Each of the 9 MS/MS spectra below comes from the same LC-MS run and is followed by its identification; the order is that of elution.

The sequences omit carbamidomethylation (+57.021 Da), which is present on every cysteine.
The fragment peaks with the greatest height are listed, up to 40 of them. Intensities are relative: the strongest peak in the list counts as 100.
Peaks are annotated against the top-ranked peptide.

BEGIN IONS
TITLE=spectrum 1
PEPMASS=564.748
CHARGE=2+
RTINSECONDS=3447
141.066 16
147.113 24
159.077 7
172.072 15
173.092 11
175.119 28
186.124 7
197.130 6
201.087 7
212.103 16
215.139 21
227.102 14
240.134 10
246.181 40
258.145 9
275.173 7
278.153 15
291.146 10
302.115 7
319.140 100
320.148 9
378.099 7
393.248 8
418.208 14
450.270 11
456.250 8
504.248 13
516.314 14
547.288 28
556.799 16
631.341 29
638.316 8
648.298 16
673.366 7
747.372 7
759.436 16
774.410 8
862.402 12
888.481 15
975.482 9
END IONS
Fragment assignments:
147.113 → y1
275.173 → y2
638.316 → y5
378.099 → b3
258.145 → y2-NH3
Call: M(+15.99)DDLTFDQK (90%)
Cleavages seen: 4 of 8 | Precursor neutral mass: 1127.481 Da
Another precursor seems to contribute: GTAEDGGKLDVGSPEMK, 3+, precursor 564.27. Ions: b2 159.077, y2 278.153, y4 504.248, y6 648.298, y7 747.372, y8 862.402, y9 975.482

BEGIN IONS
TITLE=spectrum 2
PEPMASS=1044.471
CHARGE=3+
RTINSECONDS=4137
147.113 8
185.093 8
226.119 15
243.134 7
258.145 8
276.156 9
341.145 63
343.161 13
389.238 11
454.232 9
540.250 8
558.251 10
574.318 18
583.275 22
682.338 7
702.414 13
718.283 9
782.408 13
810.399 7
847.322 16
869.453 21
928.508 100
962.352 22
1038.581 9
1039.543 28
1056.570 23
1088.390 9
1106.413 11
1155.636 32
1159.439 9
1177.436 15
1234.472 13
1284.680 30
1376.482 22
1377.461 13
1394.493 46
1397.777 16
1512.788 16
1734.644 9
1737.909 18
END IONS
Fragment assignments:
147.113 → y1
276.156 → y2
389.238 → y3
574.318 → y5
702.414 → y6
928.508 → y8
1056.570 → y9
1155.636 → y10
1284.680 → y11
1397.777 → y12
1512.788 → y13
1737.909 → y15
869.453 → y15 2+
185.093 → b2
343.161 → b4
558.251 → b6
718.283 → b7
847.322 → b8
962.352 → b9
1106.413 → b11
1177.436 → b12
1234.472 → b13
1394.493 → b14
1734.644 → b17
258.145 → y2-H2O
1039.543 → y9-NH3
1088.390 → b11-H2O
1159.439 → b12-H2O
1376.482 → b14-H2O
1377.461 → b14-NH3
226.119 → internal PQ
243.134 → internal LE
341.145 → internal PQD
454.232 → internal PQDL
583.275 → internal PQDLE
682.338 → internal PQDLEV
Call: PSGTSQCEDGSAGCPQDLEVQPEKGQLEK (99%)
Cleavages seen: 21 of 28 | Precursor neutral mass: 3130.391 Da

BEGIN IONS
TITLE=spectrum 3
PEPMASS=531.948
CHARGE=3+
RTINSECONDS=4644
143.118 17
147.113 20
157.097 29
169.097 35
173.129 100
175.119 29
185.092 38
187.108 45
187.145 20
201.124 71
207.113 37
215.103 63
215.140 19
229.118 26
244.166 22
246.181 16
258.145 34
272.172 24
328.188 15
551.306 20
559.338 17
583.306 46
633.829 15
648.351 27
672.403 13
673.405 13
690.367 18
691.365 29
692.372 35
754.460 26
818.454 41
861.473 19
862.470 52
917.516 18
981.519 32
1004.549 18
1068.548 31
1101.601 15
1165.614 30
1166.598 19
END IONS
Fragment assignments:
175.119 → y1
272.172 → y2
648.351 → y5
818.454 → y7
981.519 → y8
1068.548 → y9
1165.614 → y10
583.306 → y10 2+
633.829 → y11 2+
690.367 → y12 2+
215.103 → b2
328.188 → b3
754.460 → y7-CH4SO
917.516 → y8-CH4SO
1004.549 → y9-CH4SO
1101.601 → y10-CH4SO
551.306 → y10-CH4SO 2+
187.108 → a2
Call: VDLTPSYGLTM(+15.99)KPR (99%)
Cleavages seen: 9 of 13 | Precursor neutral mass: 1592.822 Da

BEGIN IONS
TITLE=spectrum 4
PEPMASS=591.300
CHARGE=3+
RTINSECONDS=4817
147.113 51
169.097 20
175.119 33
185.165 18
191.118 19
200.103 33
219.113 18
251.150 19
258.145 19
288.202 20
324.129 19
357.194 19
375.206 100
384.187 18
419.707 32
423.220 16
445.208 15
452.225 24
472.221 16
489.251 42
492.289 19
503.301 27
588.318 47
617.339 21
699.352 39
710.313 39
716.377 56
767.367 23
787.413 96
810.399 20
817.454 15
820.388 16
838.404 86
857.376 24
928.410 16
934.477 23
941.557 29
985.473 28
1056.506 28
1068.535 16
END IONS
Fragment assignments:
147.113 → y1
375.206 → y3
489.251 → y4
588.318 → y5
716.377 → y6
787.413 → y7
934.477 → y8
452.225 → b4
767.367 → b7
384.187 → b7 2+
838.404 → b8
419.707 → b8 2+
985.473 → b9
1056.506 → b10
357.194 → y3-H2O
472.221 → y4-NH3
169.097 → b2-NH3
820.388 → b8-H2O
191.118 → internal AF-CO
200.103 → internal AQ
219.113 → internal AF
251.150 → internal HL
324.129 → internal GEH
Call: KGEHLSDAFAQVNPMK (99%)
Cleavages seen: 9 of 15 | Precursor neutral mass: 1770.878 Da

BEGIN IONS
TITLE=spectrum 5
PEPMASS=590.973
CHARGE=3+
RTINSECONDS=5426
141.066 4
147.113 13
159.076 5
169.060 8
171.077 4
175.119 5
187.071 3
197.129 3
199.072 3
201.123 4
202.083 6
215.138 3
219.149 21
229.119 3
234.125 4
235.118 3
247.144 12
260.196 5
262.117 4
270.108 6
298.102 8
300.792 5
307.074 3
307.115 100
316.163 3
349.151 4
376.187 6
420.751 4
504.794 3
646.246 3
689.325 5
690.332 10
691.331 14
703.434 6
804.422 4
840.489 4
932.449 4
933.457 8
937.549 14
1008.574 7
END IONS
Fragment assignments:
147.113 → y1
260.196 → y2
703.434 → y7
840.489 → y8
420.751 → y8 2+
937.549 → y9
1008.574 → y10
504.794 → y10 2+
187.071 → b2
169.060 → b2-H2O
298.102 → b3-H2O
646.246 → b6-H2O
159.076 → a2
349.151 → internal SNF
Call: EGESNFVAPHGVSSIIK (90%)
Cleavages seen: 7 of 16 | Precursor neutral mass: 1769.897 Da

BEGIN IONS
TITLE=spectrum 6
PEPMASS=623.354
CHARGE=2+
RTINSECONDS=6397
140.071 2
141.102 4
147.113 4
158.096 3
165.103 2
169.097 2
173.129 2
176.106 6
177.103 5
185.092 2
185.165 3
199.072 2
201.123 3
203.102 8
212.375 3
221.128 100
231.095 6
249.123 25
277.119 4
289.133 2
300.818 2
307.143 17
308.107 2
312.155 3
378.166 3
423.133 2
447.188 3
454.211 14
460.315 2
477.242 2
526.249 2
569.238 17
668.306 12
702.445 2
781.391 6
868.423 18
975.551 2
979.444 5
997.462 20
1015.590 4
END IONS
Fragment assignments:
147.113 → y1
460.315 → y4
702.445 → y6
1015.590 → y9
231.095 → b2
526.249 → b5-H2O
203.102 → a2
Call: TEAELLELTVK (90%)
Cleavages seen: 4 of 10 | Precursor neutral mass: 1244.693 Da
Another precursor seems to contribute: TFESLVDFCK, 2+, precursor 623.29. Ions: b2 249.123, y2 307.143, b3 378.166, y3 454.211, y4 569.238, y5 668.306, y6 781.391, y7 868.423, y8 997.462

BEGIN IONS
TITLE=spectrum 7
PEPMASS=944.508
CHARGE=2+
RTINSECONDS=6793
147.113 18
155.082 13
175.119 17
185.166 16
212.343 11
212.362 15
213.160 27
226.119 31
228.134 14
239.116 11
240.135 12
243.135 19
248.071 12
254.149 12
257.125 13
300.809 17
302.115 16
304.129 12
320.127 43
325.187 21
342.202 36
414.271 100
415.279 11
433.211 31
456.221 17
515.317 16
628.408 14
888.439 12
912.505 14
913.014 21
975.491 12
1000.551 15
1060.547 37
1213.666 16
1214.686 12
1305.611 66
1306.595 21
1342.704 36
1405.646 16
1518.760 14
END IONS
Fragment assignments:
147.113 → y1
414.271 → y4
515.317 → y5
628.408 → y6
1000.551 → y9
1213.666 → y11
1342.704 → y12
320.127 → b3
433.211 → b4
888.439 → b8
155.082 → b2-H2O
302.115 → b3-H2O
912.505 → prec-CH4SO 2+
913.014 → prec-CH4SO 2+ M+1
Call: ATM(+15.99)LIENVEKDLTPGLK (99%)
Cleavages seen: 9 of 16 | Precursor neutral mass: 1887.001 Da

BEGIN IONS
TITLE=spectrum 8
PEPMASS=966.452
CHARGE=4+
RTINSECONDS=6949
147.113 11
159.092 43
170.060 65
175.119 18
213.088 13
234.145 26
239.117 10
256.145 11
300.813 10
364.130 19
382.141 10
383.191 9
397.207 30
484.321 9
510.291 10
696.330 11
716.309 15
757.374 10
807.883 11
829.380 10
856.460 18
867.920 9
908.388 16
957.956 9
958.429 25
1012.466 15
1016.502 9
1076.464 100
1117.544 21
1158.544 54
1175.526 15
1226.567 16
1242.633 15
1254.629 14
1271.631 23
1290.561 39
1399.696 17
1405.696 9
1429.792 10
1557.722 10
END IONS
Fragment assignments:
147.113 → y1
234.145 → y2
397.207 → y3
510.291 → y4
1016.502 → y8
1117.544 → y9
1254.629 → y10
696.330 → y11 2+
867.920 → y14 2+
256.145 → a2
159.092 → imm W
Call: WPDFNTVVVRPQEQDMADDLDHHTNTYQIYSK (90%)
Cleavages seen: 9 of 31 | Precursor neutral mass: 3861.779 Da

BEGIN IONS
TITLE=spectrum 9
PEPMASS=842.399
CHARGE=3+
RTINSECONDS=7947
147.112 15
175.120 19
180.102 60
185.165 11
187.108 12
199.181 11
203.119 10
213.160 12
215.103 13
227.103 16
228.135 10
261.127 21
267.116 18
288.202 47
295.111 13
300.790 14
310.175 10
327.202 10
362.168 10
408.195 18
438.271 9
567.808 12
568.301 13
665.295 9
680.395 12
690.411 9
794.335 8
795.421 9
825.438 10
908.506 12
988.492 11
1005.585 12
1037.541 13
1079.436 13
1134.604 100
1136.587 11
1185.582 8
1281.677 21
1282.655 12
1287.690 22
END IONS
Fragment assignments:
147.112 → y1
310.175 → y2
438.271 → y3
680.395 → y5
795.421 → y6
908.506 → y7
1037.541 → y8
1134.604 → y9
567.808 → y9 2+
1281.677 → y10
261.127 → b2
665.295 → b5
794.335 → b6
1079.436 → b9-H2O
568.301 → internal PEIDL
Call: IM(+15.99)QEFESDTFFPEIDLEKYK (99%)
Cleavages seen: 12 of 19 | Precursor neutral mass: 2524.175 Da

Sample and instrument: Species: Rattus norvegicus. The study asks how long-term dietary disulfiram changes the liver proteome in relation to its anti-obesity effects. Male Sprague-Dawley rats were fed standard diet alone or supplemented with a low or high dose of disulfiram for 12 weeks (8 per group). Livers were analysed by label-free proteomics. Proteolytic enzyme: trypsin. The spectra come from Q Exactive, and fragmentation was by HCD.